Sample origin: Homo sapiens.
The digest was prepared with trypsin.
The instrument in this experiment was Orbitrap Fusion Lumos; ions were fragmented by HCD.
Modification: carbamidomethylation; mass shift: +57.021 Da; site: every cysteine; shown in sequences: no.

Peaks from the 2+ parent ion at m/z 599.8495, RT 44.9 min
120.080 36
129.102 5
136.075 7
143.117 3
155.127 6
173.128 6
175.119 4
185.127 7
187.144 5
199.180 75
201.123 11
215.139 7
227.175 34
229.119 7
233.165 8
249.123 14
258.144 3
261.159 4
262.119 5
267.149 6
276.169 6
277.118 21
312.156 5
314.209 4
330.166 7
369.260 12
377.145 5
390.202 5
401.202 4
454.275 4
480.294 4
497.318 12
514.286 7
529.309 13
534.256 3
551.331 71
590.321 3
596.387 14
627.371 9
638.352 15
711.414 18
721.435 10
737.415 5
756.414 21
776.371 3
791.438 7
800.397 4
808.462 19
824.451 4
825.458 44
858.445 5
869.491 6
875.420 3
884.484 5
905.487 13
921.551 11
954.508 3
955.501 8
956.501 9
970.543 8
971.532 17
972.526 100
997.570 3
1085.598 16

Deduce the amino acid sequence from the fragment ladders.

The precursor at m/z 599.8495, charge 2+, has a neutral mass of 1197.684 Da.

y series (read from the C-terminus; start 19.018, water plus a proton):
y1 155.127: +136.109 = K(+8.01)
y3 369.260: +214.133 = a gap that fits L/I + T (order open)
y4 497.318: +128.058 = Q
y5 596.387: +99.069 = V
y6 711.414: +115.027 = D
y7 825.458: +114.044 = N
y8 972.526: +147.068 = F
Final y -> MH+: 226.17 = maybe L/I + L/I

Together the steps give <gap 226.17>FNDVQ<gap 214.133>K(+8.01), with each open stretch written as its mass.

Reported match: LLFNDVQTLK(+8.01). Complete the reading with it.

The gap of 226.17 is LL, calculated 226.168.
The gap of 214.133 is TL, calculated 214.132.
Whole peptide: calculated 1197.685 Da, measured 1197.684.

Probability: 99%
Peak annotations: 120.080 immonium F, 155.127 y(1)+, 187.144 internal TL-CO, 199.180 a(2)+, 215.139 internal TL, 227.175 b(2)+, 233.165 internal LF-CO, 261.159 internal LF, 262.119 internal FN, 369.260 y(3)+, 377.145 internal FND, 480.294 y(4)-NH3+, 497.318 y(4)+, 596.387 y(5)+, 711.414 y(6)+, 825.458 y(7)+, 954.508 y(8)-H2O+, 955.501 y(8)-NH3+, 956.501 y(8)-NH3+ 13C, 972.526 y(8)+